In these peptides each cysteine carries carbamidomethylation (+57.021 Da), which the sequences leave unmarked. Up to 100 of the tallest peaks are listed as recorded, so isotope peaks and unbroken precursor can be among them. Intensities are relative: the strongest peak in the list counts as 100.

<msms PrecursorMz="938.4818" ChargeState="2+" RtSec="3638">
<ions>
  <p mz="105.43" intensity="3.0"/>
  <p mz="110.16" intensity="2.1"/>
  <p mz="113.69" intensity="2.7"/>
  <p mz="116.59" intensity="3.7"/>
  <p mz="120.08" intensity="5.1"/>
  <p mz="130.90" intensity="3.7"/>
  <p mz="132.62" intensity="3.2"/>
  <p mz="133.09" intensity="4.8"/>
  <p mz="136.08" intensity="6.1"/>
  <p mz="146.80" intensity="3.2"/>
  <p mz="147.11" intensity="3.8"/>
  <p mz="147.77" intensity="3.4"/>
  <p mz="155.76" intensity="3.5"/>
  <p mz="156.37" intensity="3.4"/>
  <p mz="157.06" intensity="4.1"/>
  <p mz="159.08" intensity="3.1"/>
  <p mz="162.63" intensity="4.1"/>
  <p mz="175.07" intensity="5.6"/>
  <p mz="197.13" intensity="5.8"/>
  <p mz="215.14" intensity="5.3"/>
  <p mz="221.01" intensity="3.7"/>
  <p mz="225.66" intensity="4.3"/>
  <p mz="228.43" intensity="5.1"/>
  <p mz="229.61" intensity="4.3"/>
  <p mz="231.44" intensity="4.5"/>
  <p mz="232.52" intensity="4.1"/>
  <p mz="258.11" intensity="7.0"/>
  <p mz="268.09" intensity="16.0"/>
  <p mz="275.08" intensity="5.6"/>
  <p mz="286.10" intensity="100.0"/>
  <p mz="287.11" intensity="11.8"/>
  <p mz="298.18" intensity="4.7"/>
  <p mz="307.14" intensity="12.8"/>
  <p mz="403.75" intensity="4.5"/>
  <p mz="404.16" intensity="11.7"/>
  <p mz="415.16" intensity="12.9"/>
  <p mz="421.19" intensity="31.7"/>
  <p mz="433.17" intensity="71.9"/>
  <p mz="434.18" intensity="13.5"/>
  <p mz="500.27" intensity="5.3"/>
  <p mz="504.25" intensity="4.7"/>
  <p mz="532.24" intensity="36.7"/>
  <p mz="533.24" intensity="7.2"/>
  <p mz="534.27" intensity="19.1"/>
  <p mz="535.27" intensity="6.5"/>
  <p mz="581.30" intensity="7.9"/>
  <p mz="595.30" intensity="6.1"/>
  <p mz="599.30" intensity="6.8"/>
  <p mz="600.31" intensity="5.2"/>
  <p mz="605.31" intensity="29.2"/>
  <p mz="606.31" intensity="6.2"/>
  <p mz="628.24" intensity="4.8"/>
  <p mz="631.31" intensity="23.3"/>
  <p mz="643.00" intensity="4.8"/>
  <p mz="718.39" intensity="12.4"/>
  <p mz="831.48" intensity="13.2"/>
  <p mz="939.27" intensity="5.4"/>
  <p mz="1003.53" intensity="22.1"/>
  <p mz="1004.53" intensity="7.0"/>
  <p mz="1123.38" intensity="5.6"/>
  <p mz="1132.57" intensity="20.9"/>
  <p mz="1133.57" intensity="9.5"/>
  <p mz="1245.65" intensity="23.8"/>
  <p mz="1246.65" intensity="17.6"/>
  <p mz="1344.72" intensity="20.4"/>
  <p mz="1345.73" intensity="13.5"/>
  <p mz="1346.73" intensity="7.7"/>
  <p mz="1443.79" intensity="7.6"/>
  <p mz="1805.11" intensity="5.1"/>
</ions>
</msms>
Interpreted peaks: 147.11 is y(1) +K; 307.14 is y(2) +C; 421.19 is y(3) +N; 534.27 is y(4) +I; 605.31 is y(5) +A; 718.39 is y(6) +L; 831.48 is y(7) +L; 1003.53 is y(9) +GD; 1132.57 is y(10) +E; 1245.65 is y(11) +I; 1344.72 is y(12) +V; 1443.79 is y(13) +V; 286.10 is b(2) +[Acetyl]-DQ; 433.17 is b(3) +F; 532.24 is b(4) +V; 631.31 is b(5) +V; 404.16 is y(3)-17; 268.09 is b(2)-18; 415.16 is b(3)-18; 258.11 is a(2); 504.25 is a(4); 275.08 is NC internal; 120.08 is imm. F; 287.11 is b(2) iso1; 434.18 is b(3) iso1; 533.24 is b(4) iso1; 535.27 is y(4) iso1; 606.31 is y(5) iso1; 1004.53 is y(9) iso1; 1133.57 is y(10) iso1; 1246.65 is y(11) iso1; 1345.73 is y(12) iso1; 1346.73 is y(12) iso2
Putative IDs:
  [Acetyl]-DQFVVIEGDLLAINCK - 90%
Theoretical neutral mass: 1874.9448 Da
Precursor error: +2.3 ppm
Intensity explained: 79%
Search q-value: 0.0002
Measured neutral mass: 1874.949 Da
Residues whose order the peaks leave open: D1-Q2, G8-D9

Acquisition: The sample analysed here came from Prevotella intermedia ATCC 25611 = DSM 20706. Sample details: strain: ATCC 25611. The sample was digested using trypsin. These spectra were measured on Orbitrap Fusion Lumos.